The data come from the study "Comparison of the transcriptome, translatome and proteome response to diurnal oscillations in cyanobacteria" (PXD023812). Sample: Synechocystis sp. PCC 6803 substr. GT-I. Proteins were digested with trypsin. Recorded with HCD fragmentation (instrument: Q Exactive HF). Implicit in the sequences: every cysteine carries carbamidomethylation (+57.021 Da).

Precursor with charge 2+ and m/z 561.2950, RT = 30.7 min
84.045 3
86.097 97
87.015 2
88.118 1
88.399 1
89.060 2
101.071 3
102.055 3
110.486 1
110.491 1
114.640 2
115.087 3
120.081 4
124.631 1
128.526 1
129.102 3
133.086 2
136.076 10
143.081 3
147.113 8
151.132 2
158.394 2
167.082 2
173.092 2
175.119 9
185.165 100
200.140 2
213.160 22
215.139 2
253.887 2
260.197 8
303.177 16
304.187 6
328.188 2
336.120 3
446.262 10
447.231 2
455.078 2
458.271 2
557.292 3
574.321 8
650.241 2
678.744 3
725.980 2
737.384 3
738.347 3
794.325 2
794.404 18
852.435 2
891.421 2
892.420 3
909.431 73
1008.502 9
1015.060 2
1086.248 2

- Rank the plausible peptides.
  LVDGYQGELK - 0.99

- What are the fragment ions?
  a2 (185.165); imm L/I (86.097); y8 (909.431); b2 (213.160); y7 (794.404); imm Y (136.076); y4 (446.262); y9 (1008.502); y2 (260.197); y5 (574.321); y1 (147.113); imm E-18 (84.045); y6 (737.384); y1-18 (129.102); imm Q (101.071); y5-17 (557.292); imm E (102.055); y8-18 isotope (892.420); internal DGY (336.120); y8-18 (891.421); b3 (328.188)

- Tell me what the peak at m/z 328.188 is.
  At m/z 328.188 the ion is b3, which denotes the first 3 residues (LVD), charge 1+.

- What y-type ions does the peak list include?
  y1, y2, y4, y5, y6, y7, y8 and y9.